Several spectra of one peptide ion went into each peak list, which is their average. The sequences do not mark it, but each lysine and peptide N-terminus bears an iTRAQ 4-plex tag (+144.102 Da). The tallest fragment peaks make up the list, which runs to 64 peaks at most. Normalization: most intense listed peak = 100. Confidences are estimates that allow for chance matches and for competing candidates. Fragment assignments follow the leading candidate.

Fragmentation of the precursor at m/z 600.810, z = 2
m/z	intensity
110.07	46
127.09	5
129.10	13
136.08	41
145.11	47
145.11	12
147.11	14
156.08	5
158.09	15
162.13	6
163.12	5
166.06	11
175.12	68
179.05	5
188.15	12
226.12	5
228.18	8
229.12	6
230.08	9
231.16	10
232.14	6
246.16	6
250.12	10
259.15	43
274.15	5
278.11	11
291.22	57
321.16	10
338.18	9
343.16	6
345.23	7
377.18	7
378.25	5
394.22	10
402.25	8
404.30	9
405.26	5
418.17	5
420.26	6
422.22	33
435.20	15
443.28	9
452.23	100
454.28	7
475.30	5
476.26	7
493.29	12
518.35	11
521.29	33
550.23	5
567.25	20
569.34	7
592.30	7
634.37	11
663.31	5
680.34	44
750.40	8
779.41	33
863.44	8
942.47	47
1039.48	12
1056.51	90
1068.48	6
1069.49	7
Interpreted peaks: Imm-Y (136.08), whole tag (145.11), y1-NH3+ (158.09), y1+ (175.12), int LD (229.12), int DN (230.08), a1+ (231.16), int NY-CO (250.12), b1+ (259.15), int NY (278.11), y2-NH3+ (321.16), y2+ (338.18), int LDN (343.16), a2+ (394.22), b2+ (422.22), y3-NH3+ (435.20), y3+ (452.23), a3+ (493.29), b3+ (521.29), y4-NH3+ (550.23), y4+ (567.25), prec-NH3++ (592.30), b4+ (634.37), y5-NH3+ (663.31), y5+ (680.34), y6+ (779.41), b6+ (863.44), y7+ (942.47)
Putative peptide: NYVLDNYR (confidence 99%)
PTMs: only the fixed ones; Chemical formula: C51[13C]3H81N14[15N]O16; Calculated mass: 1199.6057 Da; Explained intensity: 60%; Order taken from the database: none

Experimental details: Sample species: Plasmodium falciparum. Acquired with HCD fragmentation.